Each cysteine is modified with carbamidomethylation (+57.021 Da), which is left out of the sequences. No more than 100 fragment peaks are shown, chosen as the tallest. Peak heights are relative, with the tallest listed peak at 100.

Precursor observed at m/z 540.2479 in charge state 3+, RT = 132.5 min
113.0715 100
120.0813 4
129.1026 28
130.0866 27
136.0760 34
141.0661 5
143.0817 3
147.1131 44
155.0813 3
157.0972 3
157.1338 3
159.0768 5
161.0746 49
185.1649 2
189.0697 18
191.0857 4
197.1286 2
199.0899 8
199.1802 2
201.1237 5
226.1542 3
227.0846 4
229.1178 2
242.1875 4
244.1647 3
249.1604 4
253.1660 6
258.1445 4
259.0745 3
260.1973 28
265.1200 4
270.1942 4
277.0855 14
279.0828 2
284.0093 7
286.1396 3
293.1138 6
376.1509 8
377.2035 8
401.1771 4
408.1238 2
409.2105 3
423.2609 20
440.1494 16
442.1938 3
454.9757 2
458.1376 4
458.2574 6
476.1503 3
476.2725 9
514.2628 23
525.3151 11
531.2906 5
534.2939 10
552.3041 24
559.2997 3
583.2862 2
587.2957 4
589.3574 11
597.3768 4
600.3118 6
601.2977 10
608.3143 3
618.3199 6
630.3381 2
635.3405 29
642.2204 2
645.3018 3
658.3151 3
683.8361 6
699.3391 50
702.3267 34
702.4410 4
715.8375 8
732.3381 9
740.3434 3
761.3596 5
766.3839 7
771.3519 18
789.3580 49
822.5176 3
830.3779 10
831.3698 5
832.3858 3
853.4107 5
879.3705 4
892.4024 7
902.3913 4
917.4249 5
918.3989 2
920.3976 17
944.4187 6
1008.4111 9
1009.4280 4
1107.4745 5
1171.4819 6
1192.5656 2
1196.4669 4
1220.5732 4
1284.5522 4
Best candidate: GMLREDSMM(+15.99)EYLK
Confidence: 99%
Calculated monoisotopic mass: 1617.7201 Da | Explained intensity: 63% | Backbone bonds with an ion: 10 of 12 | Neutral mass: 1617.722 Da | Order taken from the database: G1-M2, L3-R4
Ions assigned:
- y1-H2O+, 129.1026
- y1-NH3+, 130.0866
- imm(Y), 136.0760
- y1+, 147.1131
- a2+, 161.0746
- b2+, 189.0697
- y2-H2O+, 242.1875
- internal M(+15.99)E-H2O, 259.0745
- y2+, 260.1973
- internal EY-CO, 265.1200
- internal LR, 270.1942
- internal M(+15.99)E, 277.0855
- internal MM(+15.99), 279.0828
- internal EY, 293.1138
- internal RED, 401.1771
- internal MM(+15.99)E, 408.1238
- y3+, 423.2609
- internal M(+15.99)EY, 440.1494
- b4+, 458.2574
- internal LRED, 514.2628
- y4-H2O+, 534.2939
- y4+, 552.3041
- a5+, 559.2997
- b5+, 587.2957
- y5-CH4SO+, 635.3405
- y11-CH4SO++, 683.8361
- y5+, 699.3391
- b6+, 702.3267
- y11++, 715.8375
- a7+, 761.3596
- y6-CH4SO+, 766.3839
- b7-H2O+, 771.3519
- b7+, 789.3580
- y6+, 830.3779
- y7-CH4SO+, 853.4107
- a8+, 892.4024
- b8-H2O+, 902.3913
- b8+, 920.3976
- b10+, 1196.4669

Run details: The sample was sourced from Homo sapiens. Experimental condition: strain: HEK293T; material: cells; method: Q Exactive, data-dependent MS/MS. The proteins had been digested by trypsin. Fragmentation by HCD.